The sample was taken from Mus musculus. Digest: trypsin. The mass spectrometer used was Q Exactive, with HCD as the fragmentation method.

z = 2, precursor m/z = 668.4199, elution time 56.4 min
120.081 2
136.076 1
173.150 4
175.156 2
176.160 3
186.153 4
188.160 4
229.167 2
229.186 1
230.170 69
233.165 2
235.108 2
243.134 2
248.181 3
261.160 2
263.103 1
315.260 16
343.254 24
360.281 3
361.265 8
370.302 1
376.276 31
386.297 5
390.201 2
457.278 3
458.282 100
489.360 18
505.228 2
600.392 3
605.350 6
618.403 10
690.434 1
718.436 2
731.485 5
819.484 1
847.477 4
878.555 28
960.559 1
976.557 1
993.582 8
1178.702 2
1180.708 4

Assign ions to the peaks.
y1+	376.276
y2+	489.360
y3+	618.403
y4+	731.485
y5+	878.555
y6+	993.582
b1+	343.254
b2+	458.282
b3+	605.350
b4+	718.436
b5+	847.477
b6+	960.559
y3-H2O+	600.392
y6-NH3+	976.557
a1+	315.260
a4+	690.434
a5+	819.484
int(FL-CO)	233.165
int(N[Deamidated]F-CO)	235.108
int(LE)	243.134
int(FL)	261.160
int(N[Deamidated]F)	263.103
int(FLE)	390.201
int(N[Deamidated]FLE)	505.228
F immonium	120.081
whole tag	230.170

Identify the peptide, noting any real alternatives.
[TMT6plex]-LN[Deamidated]FLEIK[TMT6plex] (confidence 99%)